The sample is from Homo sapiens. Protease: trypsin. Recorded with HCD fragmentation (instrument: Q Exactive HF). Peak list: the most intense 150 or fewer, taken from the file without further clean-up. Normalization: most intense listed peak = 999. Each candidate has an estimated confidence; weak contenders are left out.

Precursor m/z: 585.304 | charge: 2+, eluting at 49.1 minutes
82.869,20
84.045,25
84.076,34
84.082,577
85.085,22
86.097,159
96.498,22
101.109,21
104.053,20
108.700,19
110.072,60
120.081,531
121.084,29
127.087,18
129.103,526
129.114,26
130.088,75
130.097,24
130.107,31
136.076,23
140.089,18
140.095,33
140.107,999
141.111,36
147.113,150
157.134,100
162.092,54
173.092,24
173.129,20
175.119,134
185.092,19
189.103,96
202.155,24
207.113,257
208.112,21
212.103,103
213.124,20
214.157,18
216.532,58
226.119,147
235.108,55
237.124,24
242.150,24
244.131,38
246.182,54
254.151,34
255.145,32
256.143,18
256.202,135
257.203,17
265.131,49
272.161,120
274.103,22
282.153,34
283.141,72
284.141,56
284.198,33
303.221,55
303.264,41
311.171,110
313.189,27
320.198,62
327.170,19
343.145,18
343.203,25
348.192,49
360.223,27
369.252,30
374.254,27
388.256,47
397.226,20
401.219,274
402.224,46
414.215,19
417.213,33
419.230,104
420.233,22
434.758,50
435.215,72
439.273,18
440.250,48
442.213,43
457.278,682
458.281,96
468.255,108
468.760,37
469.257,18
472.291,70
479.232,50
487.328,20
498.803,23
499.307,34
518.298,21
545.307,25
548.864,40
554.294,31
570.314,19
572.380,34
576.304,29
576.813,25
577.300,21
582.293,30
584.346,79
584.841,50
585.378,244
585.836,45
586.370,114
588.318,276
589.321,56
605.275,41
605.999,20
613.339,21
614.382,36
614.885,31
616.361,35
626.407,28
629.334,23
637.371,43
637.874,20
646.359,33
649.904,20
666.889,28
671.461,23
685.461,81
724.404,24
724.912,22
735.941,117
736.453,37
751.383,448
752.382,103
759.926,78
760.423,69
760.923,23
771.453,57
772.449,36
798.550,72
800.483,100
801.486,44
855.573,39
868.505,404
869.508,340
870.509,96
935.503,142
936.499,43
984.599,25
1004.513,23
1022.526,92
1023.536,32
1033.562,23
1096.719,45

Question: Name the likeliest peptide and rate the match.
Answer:
1. FSK(+56.03)YMPNVK, 0.90

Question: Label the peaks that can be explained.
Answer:
84.082  immonium K-17
85.085  immonium K-17+i
101.109  immonium K
104.053  immonium M
120.081  immonium F
121.084  immonium F+i
129.103  y1-18
130.088  y1-17
136.076  immonium Y
147.113  y1
207.113  a2
235.108  b2
246.182  y2
311.171  internal PNV
343.145  internal MPN
360.223  y3
401.219  b3-18
402.224  b3-18+i
419.230  b3
420.233  b3+i
440.250  y4-17
442.213  internal MPNV
457.278  y4
458.281  y4+i
468.255  y7^2
468.760  y7^2+i
479.232  internal K(+56.03)YM
554.294  a4
576.304  precursor-18^2
582.293  b4
588.318  y5
589.321  y5+i
751.383  y6
752.382  y6+i
935.503  y7
936.499  y7+i
1022.526  y8
1023.536  y8+i